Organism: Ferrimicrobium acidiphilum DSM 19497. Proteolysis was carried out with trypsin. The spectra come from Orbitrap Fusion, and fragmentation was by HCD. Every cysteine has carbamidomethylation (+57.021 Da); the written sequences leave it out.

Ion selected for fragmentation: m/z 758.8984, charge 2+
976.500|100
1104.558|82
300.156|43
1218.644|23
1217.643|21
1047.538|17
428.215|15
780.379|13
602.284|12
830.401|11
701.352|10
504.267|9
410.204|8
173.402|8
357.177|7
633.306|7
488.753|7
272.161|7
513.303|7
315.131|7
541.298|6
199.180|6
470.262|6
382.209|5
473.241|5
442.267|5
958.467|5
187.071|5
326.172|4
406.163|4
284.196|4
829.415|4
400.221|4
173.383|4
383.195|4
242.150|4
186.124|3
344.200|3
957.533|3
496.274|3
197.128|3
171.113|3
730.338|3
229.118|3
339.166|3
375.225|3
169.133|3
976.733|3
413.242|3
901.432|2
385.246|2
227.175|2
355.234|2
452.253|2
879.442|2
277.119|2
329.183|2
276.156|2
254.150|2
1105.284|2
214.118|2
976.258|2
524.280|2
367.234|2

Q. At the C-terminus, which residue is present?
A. Lysine, written K.

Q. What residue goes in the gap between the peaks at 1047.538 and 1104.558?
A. Delta = 57.020; match: glycine (G) (residue mass 57.021).

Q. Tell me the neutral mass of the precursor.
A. Neutral mass = 2 × (m/z − 1.00728) = 1515.782 Da.

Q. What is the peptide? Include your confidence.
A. ADILGAPVFEEVEK
Reliability: firm
Other possibilities: none in contention

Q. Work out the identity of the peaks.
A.
y8: 976.500
y10: 1104.558
b3: 300.156
y11 13C: 1218.644
y11: 1217.643
y9: 1047.538
y6: 780.379
int PVFEE: 602.284
int PVFEEV: 701.352
y4: 504.267
y5: 633.306
y8²⁺: 488.753
a3: 272.161
a6: 513.303
b6: 541.298
int IL-CO: 199.180
b5: 470.262
int PVFE: 473.241
a5: 442.267
b2: 187.071
int FEE: 406.163
int ILG: 284.196
int LGA: 242.150
int PVF: 344.200
int PV: 197.128
int LG: 171.113
int DI: 229.118
y3: 375.225
int PV-CO: 169.133
b4: 413.242
a4: 385.246
int IL: 227.175
int ILGA: 355.234
b5-H2O: 452.253
y7: 879.442
int FE: 277.119
y2: 276.156

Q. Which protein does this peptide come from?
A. histidine kinase (pdtaS, A0A0D8FSW1), residues 222 to 235.

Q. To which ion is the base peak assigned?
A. m/z 976.500 is due to y8, that is, the last 8 residues (PVFEEVEK), charge 1+.